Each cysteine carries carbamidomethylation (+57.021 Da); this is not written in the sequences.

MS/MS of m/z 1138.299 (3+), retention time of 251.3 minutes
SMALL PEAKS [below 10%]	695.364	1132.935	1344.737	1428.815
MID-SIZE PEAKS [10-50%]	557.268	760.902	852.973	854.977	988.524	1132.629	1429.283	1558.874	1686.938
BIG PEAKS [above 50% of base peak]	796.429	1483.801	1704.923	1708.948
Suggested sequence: RGDLDHILIETSGLALPKPLVQAFQWPEIR
Match confidence: low
Measured neutral mass: 3411.875 Da
Ion assignments:
| m/z | ion |
|---|---|
| 557.27 | b5 |
| 695.36 | b13-H2O^2 |
| 760.90 | b14^2 |
| 796.43 | b15^2 |
| 852.97 | b16^2 |
| 854.98 | y14^2 |
| 1132.63 | prec-NH3^3 |
| 1428.82 | y25^2 |
| 1483.80 | y12 |
| 1686.94 | b16-H2O |
| 1704.92 | b16 |
| 1708.95 | y14 |

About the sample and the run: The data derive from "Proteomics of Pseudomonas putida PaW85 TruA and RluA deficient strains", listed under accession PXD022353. The sample originates from Pseudomonas putida KT2440. Recorded for this sample: strain: PaW85 (KT2440 isogenic); material: whole cells; genotype: truA deletion; medium: M9 glucose + casamino acids; time: mid-log phase. The peptides result from digestion with trypsin. Measurements were performed with LTQ Orbitrap XL as the instrument.